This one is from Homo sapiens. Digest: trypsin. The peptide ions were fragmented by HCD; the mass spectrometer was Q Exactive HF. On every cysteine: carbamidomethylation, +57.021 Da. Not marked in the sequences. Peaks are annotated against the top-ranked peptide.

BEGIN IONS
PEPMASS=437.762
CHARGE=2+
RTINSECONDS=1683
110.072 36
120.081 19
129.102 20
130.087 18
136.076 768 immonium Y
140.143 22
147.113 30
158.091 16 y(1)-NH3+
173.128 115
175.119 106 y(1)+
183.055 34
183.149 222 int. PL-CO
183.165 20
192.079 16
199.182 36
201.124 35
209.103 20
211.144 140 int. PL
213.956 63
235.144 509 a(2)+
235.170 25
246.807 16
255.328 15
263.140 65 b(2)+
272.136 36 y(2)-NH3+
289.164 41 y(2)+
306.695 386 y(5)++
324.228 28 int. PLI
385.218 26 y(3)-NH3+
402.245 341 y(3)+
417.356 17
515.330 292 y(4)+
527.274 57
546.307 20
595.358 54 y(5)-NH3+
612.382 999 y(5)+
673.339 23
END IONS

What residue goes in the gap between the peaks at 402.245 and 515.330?
For a gap of 113.085, the match is leucine or isoleucine (L/I), with residue mass 113.084.

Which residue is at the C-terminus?
R (arginine).

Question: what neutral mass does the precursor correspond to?
Take the m/z, subtract 1.00728, multiply what remains by 2, and you get 873.509 Da.

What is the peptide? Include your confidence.
VYPLINR - 99%

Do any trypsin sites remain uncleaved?
No missed sites.

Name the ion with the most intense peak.
Ion: y(5)+. m/z: 612.382. Corresponds to the last 5 residues (PLINR), charge 1+.

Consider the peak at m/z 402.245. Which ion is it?
m/z 402.245, ion y(3)+, the last 3 residues (INR), charge 1+.